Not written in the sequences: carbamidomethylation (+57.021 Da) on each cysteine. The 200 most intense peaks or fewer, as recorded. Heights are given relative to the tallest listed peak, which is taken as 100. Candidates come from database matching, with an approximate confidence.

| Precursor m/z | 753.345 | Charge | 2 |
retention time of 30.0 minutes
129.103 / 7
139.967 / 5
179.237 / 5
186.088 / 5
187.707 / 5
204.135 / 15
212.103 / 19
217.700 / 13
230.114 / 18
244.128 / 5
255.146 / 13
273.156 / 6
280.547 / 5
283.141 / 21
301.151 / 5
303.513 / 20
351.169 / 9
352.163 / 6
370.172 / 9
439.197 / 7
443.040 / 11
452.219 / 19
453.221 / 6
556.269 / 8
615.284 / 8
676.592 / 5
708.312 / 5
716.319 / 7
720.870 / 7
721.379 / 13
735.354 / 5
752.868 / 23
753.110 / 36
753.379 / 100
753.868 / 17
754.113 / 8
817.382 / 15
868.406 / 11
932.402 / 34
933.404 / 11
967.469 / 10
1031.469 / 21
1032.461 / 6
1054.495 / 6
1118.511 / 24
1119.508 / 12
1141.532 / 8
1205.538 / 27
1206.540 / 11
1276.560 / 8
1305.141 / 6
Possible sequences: unassigned

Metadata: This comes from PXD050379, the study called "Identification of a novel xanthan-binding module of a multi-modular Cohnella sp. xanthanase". The material is from Cohnella sp. Sample conditions: strain: 56 VKM B-36720; genome: JAZDQE000000000; material: culture supernatant (secretome); extract: in-gel tryptic digest. Cleavage enzyme: trypsin. Instrument: Q Exactive HF; fragmentation: HCD.